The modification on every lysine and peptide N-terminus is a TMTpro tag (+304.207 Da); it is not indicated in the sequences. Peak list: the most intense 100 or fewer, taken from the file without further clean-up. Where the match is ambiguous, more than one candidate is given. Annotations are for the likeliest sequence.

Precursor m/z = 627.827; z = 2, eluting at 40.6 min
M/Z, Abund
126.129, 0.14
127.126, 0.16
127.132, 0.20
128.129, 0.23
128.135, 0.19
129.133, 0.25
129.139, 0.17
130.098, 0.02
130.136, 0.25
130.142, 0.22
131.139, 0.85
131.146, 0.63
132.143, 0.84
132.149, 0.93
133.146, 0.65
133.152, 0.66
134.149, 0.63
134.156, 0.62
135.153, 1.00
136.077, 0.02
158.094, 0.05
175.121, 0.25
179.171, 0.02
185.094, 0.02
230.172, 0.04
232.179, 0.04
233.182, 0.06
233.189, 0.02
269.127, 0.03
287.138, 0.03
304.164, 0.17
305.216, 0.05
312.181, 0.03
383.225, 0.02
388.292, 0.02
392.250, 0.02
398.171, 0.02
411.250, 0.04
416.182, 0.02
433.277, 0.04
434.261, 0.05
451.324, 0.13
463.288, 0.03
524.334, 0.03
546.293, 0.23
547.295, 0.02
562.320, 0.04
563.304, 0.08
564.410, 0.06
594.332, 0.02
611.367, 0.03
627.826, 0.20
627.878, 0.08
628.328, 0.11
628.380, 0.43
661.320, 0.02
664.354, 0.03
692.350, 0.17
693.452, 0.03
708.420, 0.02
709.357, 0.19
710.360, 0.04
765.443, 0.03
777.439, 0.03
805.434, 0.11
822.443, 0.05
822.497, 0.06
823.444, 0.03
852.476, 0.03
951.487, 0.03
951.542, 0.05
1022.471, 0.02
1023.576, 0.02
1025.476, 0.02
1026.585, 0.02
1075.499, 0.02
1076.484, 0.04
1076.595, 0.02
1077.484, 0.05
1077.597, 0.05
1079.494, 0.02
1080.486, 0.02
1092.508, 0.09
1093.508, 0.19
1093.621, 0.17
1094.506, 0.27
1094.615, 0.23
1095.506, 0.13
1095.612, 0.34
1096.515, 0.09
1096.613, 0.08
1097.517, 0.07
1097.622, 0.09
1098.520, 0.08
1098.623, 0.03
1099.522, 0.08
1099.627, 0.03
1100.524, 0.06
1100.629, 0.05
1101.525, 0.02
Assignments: 126.129 [reporter ion]; 127.126 [reporter ion]; 127.132 [reporter ion]; 128.129 [reporter ion]; 128.135 [reporter ion]; 129.133 [reporter ion]; 129.139 [reporter ion]; 130.136 [reporter ion]; 130.142 [reporter ion]; 131.139 [reporter ion]; 131.146 [reporter ion]; 132.143 [reporter ion]; 132.149 [reporter ion]; 133.146 [reporter ion]; 133.152 [reporter ion]; 134.149 [reporter ion]; 134.156 [reporter ion]; 135.153 [reporter ion]; 158.094 [y1-NH3]; 175.121 [y1]; 287.138 [y2-NH3]; 304.164 [y2]; 305.216 [intact tag]; 392.250 [b1]; 416.182 [y3-NH3]; 463.288 [b2]; 546.293 [y4]; 547.295 [y4 M+1]; 594.332 [b3]; 627.826 [p++]; 628.328 [p++ M+1]; 661.320 [y5]; 709.357 [b4]; 710.360 [b4 M+1]; 822.443 [b5]; 823.444 [b5 M+1]; 951.487 [b6]
Suggested sequence: SAMDIEER
Confidence: 0.99
Explained intensity: 70%
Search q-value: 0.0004
Protein: Regulating synaptic membrane exocytosis protein 2 (Rims2, Q9EQZ7)
Observed mass: 1253.639 Da

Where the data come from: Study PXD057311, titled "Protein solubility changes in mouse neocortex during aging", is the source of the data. Sample organism: Mus musculus. Experimental condition: run type: fraction series; material: neocortex; fraction: basic pH fraction 30. The protein sample was treated with trypsin for digestion. Acquired on Orbitrap Exploris 480 with HCD.